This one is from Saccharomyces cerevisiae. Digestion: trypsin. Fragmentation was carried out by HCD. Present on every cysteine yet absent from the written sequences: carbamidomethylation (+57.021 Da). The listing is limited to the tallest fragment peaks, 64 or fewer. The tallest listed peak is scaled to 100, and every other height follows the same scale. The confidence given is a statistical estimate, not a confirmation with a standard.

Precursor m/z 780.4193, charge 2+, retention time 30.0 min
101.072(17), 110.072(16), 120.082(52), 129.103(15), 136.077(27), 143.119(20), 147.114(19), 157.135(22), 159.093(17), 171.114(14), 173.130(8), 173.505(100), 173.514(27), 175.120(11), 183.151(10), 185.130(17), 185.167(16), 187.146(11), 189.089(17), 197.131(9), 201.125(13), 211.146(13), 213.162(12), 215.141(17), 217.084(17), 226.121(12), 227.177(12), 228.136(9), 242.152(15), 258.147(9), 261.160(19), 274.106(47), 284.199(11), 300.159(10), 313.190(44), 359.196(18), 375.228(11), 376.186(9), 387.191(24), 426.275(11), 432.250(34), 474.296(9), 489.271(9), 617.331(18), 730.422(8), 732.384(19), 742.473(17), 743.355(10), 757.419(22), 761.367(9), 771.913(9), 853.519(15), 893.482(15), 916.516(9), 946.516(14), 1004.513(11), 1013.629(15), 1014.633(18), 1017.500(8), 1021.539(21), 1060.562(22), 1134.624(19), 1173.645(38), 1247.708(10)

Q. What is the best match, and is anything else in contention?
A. SEGILNTIEEVVEK [0.99]

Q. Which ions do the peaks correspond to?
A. 129.10 = y1-H2O; 147.11 = y1; 189.09 = a2; 217.08 = b2; 258.15 = y2-H2O; 274.11 = b3; 284.20 = int GIL; 300.16 = int EGI; 359.20 = a4; 375.23 = y3; 387.19 = b4; 474.30 = y4; 732.38 = y6; 946.52 = y8; 1060.56 = y9; 1173.65 = y10

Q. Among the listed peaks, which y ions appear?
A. y1, y3, y4, y6, y8, y9 and y10.

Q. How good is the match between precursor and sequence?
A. By calculation the m/z is 780.4118, which means an error of +9.6 ppm.

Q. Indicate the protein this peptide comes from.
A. Serine palmitoyltransferase-regulating protein TSC3 (TSC3, Q3E790), residues 24 to 37.